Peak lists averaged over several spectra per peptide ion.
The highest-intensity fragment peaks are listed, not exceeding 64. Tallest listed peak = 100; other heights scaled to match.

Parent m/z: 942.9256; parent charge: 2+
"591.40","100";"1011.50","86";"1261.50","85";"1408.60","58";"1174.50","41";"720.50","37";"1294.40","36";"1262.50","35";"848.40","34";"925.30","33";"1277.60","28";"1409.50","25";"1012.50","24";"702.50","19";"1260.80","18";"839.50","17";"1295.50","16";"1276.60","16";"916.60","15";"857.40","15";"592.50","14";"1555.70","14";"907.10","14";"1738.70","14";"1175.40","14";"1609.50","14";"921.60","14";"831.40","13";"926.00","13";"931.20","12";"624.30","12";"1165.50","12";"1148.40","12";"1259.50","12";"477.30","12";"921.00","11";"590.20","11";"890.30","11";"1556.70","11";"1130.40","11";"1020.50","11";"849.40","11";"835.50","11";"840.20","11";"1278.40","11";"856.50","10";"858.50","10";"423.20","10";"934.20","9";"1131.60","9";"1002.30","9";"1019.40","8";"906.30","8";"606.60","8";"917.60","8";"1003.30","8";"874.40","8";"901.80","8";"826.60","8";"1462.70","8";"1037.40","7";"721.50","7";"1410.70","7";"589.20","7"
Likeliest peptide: TNNFFSYYQEPAFEK - high, 99%
PTMs: none
Formula: C89H117N19O27
Share of listed intensity explained: 69%
Bonds covered: 11 of 14
Stretches of unproven order: T1-N2, P11-A12, F13-E14
Peak assignments: y3+ 423.20, y5+ 591.40, y6+ 720.50, y7+ 848.40, y8+ 1011.50, y9+ 1174.50, y10+ 1261.50, y11+ 1408.60, y12+ 1555.70, y13++ 835.50, b5+ 624.30, b7+ 874.40, b8+ 1037.40, b9+ 1165.50, b10+ 1294.40, b12+ 1462.70, b14+ 1738.70, y7-NH3+ 831.40, y13-H2O++ 826.60, b7-NH3+ 857.40, b8-H2O+ 1019.40, b9-NH3+ 1148.40, b10-H2O+ 1276.60, b4+ or y4-NH3+ 477.30, precursor-H2O++ 934.20, y5+ isotope 592.50, y6+ isotope 721.50, y7+ isotope 849.40, b7-NH3+ isotope 858.50, y8+ isotope 1012.50, y9+ isotope 1175.40, y10+ isotope 1262.50, b10+ isotope 1295.50, y11+ isotope 1409.50, y12+ isotope 1556.70

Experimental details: The sample under study is from Schizosaccharomyces pombe. MS/MS fragmentation: CID. Fragment tolerance: 0.5 m/z.